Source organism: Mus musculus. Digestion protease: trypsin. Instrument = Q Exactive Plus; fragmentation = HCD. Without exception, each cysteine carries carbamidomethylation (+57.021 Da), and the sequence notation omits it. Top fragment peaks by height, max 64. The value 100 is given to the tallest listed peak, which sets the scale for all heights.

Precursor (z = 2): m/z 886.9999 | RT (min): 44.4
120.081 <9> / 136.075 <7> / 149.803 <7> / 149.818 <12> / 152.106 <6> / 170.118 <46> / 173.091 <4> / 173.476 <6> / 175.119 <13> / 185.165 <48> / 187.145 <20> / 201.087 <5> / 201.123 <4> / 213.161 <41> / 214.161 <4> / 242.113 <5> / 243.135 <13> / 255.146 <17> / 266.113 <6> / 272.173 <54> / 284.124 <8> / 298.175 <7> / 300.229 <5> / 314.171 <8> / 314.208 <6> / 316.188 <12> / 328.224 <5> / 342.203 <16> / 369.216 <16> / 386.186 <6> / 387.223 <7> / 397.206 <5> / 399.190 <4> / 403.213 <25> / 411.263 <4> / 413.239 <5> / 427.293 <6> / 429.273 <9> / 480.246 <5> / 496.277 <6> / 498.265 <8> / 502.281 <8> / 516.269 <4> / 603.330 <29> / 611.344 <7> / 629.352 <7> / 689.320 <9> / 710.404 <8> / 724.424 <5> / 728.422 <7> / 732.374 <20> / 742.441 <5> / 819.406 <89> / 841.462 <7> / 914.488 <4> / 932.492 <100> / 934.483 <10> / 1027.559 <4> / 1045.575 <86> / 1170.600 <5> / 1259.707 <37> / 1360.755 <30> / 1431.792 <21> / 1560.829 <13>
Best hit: VLEATK(+86.04)LLSETVMPR, strong
Error: +5.6 ppm; Intensity explained: 79%; Backbone bonds with an ion: 13 of 14; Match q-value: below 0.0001; From protein: Catenin alpha-2 (Ctnna2, Q61301); Protein positions: 570-584; Protein's organism: Mus musculus; Order not fixed by the main ion series: V1-L2
Matched peaks: 173.091 int AT, 175.119 y1, 185.165 a2, 201.087 int EA, 201.123 int LS, 213.161 b2, 243.135 int LE, 255.146 y2-NH3, 272.173 y2, 298.175 int TK(+86.04)-H2O, 300.229 int K(+86.04)L-CO, 314.171 int LEA, 314.208 a3, 316.188 int TK(+86.04), 328.224 int K(+86.04)L, 342.203 b3, 369.216 int ATK(+86.04)-H2O, 386.186 y3-NH3, 387.223 int ATK(+86.04), 403.213 y3, 411.263 int TK(+86.04)L-H2O, 413.239 b4, 429.273 int TK(+86.04)L, 496.277 b5-H2O, 502.281 y4, 516.269 int EATK(+86.04), 603.330 y5, 710.404 b6-H2O, 728.422 b6, 732.374 y6, 819.406 y7, 914.488 y8-H2O, 932.492 y8, 1027.559 y9-H2O, 1045.575 y9, 1259.707 y10, 1360.755 y11, 1431.792 y12, 1560.829 y13